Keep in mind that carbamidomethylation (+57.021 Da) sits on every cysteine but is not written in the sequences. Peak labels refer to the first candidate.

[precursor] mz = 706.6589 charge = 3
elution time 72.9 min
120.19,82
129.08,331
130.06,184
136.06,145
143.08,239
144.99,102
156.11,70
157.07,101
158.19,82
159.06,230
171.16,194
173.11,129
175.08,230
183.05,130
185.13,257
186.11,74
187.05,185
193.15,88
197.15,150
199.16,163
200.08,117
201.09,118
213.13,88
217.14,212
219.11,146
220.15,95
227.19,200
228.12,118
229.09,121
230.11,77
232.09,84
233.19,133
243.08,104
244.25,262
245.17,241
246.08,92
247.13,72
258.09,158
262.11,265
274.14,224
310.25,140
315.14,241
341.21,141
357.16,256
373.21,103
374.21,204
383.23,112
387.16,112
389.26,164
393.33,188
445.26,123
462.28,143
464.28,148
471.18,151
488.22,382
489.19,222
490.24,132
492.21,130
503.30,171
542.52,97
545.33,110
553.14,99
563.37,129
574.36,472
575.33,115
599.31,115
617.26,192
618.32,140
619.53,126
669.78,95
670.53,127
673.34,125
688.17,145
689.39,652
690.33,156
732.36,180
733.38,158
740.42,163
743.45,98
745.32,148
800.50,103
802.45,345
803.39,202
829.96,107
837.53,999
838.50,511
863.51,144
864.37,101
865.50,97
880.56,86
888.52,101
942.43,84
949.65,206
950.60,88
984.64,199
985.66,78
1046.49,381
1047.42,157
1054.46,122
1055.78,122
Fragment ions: {"175.08": "y1 +R", "374.21": "y3 +AQ", "503.30": "y4 +E", "574.36": "y5 +A", "689.39": "y6 +D", "802.45": "y7 +I", "949.65": "y8 +F", "1046.49": "y9 +P", "274.14": "b3 +SGE", "387.16": "b4 +I", "745.32": "b8", "120.19": "imm. F", "575.33": "y5 M+1", "690.33": "y6 M+1", "803.39": "y7 M+1", "950.60": "y8 M+1", "1047.42": "y9 M+1"}
Sequences that fit:
1. SGEIDADGPETPFIDAEAQR (confident, 98%)
Modifications: none | Theoretical neutral mass: 2116.9549 Da | Precursor error: -0.0 ppm | Explained intensity: 23% | Bonds covered: 11 of 19 | Protein's organism: Mycolicibacterium smegmatis | Stretches of unproven order: S1-E3, D5-G8, P9-T11, A18-Q19

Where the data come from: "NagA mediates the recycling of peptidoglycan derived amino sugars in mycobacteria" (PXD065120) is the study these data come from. Sample: Mycolicibacterium smegmatis. Experimental condition: material: whole cells; medium: Middlebrook 7H9; time: mid-exponential phase (OD600 0.8); genotype: wild type. Cleaved with trypsin. Instrument = Orbitrap Fusion. Fragment m/z values are accurate only to about 0.5.